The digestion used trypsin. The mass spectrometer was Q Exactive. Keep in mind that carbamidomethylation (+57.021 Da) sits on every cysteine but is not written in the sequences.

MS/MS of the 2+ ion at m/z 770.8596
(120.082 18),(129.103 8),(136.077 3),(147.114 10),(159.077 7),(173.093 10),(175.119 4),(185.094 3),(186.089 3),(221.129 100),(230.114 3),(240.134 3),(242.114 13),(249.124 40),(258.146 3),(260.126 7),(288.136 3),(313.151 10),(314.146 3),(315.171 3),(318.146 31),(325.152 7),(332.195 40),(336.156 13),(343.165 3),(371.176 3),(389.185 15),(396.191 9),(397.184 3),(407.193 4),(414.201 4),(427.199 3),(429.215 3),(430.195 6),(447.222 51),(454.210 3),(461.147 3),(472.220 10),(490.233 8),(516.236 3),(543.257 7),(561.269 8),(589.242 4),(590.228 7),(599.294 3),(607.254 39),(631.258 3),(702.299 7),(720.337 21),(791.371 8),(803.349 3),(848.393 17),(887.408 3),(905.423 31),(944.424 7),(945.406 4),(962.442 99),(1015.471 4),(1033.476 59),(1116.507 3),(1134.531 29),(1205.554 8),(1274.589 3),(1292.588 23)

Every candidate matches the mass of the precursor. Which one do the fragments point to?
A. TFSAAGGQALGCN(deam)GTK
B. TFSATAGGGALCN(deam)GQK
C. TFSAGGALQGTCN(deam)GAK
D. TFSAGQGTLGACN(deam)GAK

(B)
b and y ions matched in the spectrum: 9 for A, 16 for B, 8 for C and 10 for D.

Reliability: 0.99
Peak identities:
- 147.114: y1+
- 332.195: y3+
- 447.222: y4+
- 607.254: y5+
- 720.337: y6+
- 791.371: y7+
- 848.393: y8+
- 905.423: y9+
- 962.442: y10+
- 1033.476: y11+
- 1134.531: y12+
- 1205.554: y13+
- 1292.588: y14+
- 249.124: b2+
- 336.156: b3+
- 407.193: b4+
- 129.103: y1-H2O+
- 258.146: y2-NH3+
- 315.171: y3-NH3+
- 430.195: y4-NH3+
- 590.228: y5-NH3+
- 945.406: y10-NH3+
- 1116.507: y12-H2O+
- 1274.589: y14-H2O+
- 318.146: b3-H2O+
- 389.185: b4-H2O+
- 490.233: b5-H2O+
- 561.269: b6-H2O+
- 221.129: a2+
- 159.077: int. SA
- 173.093: int. AT
- 186.089: int. GQ
- 230.114: int. TAG
- 242.114: int. SAT-H2O
- 260.126: int. SAT
- 461.147: int. CN(deam)GQ
- 120.082: Imm-F